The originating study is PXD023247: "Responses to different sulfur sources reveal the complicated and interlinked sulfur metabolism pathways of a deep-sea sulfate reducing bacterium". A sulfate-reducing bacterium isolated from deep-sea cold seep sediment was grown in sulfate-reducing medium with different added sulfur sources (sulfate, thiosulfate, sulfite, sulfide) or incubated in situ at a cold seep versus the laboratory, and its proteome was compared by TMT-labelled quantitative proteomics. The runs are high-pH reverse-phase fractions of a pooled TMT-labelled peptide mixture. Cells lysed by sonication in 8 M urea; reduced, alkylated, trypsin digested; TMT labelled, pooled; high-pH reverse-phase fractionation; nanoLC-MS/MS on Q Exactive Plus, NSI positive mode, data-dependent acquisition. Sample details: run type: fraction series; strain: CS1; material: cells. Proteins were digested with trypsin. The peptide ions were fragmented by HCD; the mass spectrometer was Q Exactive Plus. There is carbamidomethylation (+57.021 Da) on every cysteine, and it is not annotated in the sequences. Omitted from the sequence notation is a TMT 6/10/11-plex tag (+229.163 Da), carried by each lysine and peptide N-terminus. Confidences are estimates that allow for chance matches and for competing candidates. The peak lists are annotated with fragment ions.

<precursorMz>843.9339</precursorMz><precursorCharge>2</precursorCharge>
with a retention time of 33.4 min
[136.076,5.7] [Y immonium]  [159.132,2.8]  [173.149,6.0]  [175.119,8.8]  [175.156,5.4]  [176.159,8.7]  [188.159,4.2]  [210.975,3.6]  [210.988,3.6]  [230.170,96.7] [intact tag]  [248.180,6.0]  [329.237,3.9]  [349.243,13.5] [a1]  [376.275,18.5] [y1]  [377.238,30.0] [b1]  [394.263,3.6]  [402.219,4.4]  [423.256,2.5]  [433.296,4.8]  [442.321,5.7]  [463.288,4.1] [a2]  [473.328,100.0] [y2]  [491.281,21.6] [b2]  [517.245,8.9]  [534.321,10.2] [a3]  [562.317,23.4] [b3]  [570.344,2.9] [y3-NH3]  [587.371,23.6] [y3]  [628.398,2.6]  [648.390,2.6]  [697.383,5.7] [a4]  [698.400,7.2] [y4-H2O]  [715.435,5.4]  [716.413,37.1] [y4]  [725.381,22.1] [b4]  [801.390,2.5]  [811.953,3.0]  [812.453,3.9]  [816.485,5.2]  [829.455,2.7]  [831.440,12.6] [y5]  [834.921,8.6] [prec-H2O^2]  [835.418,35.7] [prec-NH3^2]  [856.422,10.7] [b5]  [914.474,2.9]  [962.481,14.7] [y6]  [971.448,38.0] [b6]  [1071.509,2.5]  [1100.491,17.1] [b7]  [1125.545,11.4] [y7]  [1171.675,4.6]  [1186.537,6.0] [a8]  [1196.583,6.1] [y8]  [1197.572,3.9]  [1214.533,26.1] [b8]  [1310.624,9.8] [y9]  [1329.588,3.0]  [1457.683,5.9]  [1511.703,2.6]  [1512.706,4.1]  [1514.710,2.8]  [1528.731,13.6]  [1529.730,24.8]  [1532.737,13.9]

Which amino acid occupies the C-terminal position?
Lysine, written K.

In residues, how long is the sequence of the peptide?
10 amino acid residues.

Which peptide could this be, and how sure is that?
1. FNAYMDENPK | 0.99
Probably mixed in: GDDQGVLTSVALQR (2+, m/z 844.46): 175.119 [y1] | 402.219 [b2] | 517.245 [b3] | 801.390 [b6] | 914.474 [b7] | 1171.675 [y11]